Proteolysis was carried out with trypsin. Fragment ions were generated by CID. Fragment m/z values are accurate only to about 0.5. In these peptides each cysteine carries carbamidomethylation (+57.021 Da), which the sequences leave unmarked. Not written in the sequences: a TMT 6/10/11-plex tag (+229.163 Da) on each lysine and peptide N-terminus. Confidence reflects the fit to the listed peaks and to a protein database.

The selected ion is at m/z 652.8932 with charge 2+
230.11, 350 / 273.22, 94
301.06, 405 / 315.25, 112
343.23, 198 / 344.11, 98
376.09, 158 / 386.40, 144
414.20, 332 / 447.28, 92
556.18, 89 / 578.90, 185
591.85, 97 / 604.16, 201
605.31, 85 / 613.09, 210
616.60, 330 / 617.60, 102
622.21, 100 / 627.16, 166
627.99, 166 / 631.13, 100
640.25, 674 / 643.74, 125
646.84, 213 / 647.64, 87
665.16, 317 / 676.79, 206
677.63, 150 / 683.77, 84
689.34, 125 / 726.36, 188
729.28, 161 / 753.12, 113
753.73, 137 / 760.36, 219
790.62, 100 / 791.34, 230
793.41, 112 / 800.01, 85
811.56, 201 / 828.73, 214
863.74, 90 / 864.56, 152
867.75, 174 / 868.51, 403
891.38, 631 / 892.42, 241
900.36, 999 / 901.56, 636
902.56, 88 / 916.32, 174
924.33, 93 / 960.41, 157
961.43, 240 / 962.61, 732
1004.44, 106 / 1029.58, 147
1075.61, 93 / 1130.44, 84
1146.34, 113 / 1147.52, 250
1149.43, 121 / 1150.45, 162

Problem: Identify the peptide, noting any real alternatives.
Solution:
* AIPEIYLTR - confident, 99%

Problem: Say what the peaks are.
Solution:
ion	m/z
b1+	301.06
b2+	414.20
b4-H2O+	622.21
b4+	640.25
precursor-H2O++	643.74
y5+	665.16
y7+	891.38
y7+ isotope	892.42
b6+	916.32
y8+	1004.44
b7+	1029.58